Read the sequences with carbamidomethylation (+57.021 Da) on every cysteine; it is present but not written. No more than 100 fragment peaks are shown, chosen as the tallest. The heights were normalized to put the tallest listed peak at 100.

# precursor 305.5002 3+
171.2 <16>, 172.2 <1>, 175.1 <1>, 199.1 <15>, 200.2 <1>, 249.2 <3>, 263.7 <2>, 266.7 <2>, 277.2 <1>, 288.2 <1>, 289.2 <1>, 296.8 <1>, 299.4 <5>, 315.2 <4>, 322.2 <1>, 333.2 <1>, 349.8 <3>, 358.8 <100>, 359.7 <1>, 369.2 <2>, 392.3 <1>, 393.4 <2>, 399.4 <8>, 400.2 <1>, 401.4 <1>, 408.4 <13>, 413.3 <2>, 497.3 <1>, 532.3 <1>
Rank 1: VVSPYGHR
Estimated probability: 99%
Formula: C41H63N13O11; Calculated monoisotopic mass: 913.4770 Da; Error: +1.9 ppm; Explained intensity: 83%; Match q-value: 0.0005; Measured neutral mass: 913.479 Da; Order not shown by the fragments: P4-Y5, G6-R8
Explained peaks:
| m/z | ion |
|---|---|
| 369.2 | y3 |
| 315.2 | y5 2+ |
| 358.8 | y6 2+ |
| 408.4 | y7 2+ |
| 199.1 | b2 |
| 349.8 | y6-H2O 2+ |
| 399.4 | y7-H2O 2+ |
| 171.2 | a2 |

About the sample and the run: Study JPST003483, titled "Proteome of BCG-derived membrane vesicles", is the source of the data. Sample: Mycobacterium tuberculosis variant bovis BCG. The sample: strain: BCG; material: membrane vesicles; extract: SDS-PAGE in-gel tryptic digest. The protease used was trypsin. Instrument of acquisition: LTQ Orbitrap Velos Pro. The fragment scans are low resolution (about ±0.5 m/z).